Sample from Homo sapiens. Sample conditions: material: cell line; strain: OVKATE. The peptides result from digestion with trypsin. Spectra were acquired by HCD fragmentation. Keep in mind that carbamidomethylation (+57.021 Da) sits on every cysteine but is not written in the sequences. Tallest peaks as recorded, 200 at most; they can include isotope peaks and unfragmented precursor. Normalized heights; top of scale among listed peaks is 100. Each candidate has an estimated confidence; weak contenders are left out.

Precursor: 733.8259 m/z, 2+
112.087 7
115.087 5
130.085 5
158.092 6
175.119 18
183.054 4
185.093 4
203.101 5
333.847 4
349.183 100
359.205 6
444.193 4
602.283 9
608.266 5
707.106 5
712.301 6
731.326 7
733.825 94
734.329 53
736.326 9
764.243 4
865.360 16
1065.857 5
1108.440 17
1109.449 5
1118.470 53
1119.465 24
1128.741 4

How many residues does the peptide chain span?
It contains 13 residues.

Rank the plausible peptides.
{"TTRNEEQSGDSSR": 0.99}

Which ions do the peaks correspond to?
112.087 imm. R-NH3, 158.092 y1-NH3, 175.119 y1, 185.093 b2-H2O, 203.101 b2, 349.183 y3, 359.205 b3, 602.283 b5, 608.266 y6, 731.326 b6, 733.825 precursor++, 734.329 precursor++ isotope, 736.326 y7, 865.360 y8, 1108.440 y10, 1109.449 y10 isotope, 1118.470 b10, 1119.465 b10 isotope

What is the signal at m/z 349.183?
Ion: y3. m/z: 349.183. Corresponds to the last 3 residues (SSR), charge 1+.